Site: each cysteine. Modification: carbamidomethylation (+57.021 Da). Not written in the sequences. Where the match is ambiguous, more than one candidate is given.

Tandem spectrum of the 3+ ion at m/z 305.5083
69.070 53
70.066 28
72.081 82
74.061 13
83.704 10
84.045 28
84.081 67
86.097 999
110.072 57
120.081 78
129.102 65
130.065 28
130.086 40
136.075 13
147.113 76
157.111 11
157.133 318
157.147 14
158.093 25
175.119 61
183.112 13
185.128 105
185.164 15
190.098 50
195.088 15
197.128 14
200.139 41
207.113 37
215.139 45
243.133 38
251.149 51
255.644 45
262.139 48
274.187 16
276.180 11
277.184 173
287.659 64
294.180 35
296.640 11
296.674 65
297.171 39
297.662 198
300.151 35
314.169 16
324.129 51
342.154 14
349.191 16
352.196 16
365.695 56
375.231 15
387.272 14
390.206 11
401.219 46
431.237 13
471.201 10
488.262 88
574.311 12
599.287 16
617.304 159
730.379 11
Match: IALEGHFK - 0.99
Modified residues: none
Molecular formula: C43H67N11O11
Error: +1.0 ppm
Bonds covered: 7 of 7
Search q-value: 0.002
Protein match: Apolipophorin (PSYICH_LOCUS3168, A0A9P0CET2)
Residues: 2144-2151
Taxon: Psylliodes chrysocephalus
Observed mass: 913.503 Da
Peptide ends: one end was not made by the enzyme
Residues whose order the peaks leave open: none
Peak labels:
74.06: y1 2+
84.05: immonium E-H2O
84.08: immonium K-NH3
86.10: immonium L/I
110.07: immonium H
120.08: immonium F
129.10: y1-H2O
130.09: y1-NH3
147.11: y1
157.13: a2
185.13: b2
195.09: internal-GH
215.14: internal-LE-CO
243.13: internal-LE
294.18: y2
300.15: y5-H2O 2+
314.17: internal-ALE
324.13: internal-EGH
342.15: internal-GHF
365.70: y6 2+
401.22: y7 2+
431.24: y3
471.20: internal-EGHF
488.26: y4
599.29: y5-H2O
617.30: y5
730.38: y6

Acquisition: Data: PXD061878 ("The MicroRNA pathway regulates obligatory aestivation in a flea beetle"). Organism of origin: Psylliodes chrysocephalus. Sample conditions: material: whole body, adult females (pool of 4). The protease here was trypsin. Spectra from Q Exactive, fragmentation method HCD.